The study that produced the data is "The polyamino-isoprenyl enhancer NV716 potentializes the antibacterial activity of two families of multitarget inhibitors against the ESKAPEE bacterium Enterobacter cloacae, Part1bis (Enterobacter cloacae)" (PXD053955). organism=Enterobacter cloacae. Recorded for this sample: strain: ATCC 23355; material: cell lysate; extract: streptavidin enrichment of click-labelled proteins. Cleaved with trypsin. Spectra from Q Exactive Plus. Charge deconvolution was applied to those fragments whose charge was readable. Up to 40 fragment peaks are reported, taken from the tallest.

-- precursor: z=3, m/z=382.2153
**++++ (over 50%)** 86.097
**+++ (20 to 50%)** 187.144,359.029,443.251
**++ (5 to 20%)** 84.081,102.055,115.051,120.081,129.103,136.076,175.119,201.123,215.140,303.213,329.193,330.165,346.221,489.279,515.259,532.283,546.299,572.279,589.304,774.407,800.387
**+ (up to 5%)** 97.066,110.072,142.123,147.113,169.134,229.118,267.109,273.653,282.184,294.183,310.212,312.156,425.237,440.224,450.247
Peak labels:
y1 +R	175.12
y2 +K[Carbamyl]	346.22
y4 +GE	532.28
y5 +G	589.30
b2 +LT	215.14
b4 +LD	443.25
y2-NH3	329.19
y4-NH3	515.26
y5-NH3	572.28
y7-NH3	800.39
b3-H2O	310.21
b4-H2O	425.24
a2	187.14
internal-GG	115.05
internal-LD-CO	201.12
internal-LD	229.12
internal-TLD-H2O	312.16
internal-TLD	330.17
immonium L/I	86.10
immonium E	102.06
Candidates:
  LTLDLGGEK[Carbamyl]R | high, 90%
Mods: carbamylation on K9
Molecular formula: C48H85N15O17
Precursor mass error: -0.6 ppm
Observed mass: 1143.624 Da
Order not shown by the fragments: L1-T2, L3-D4, G7-E8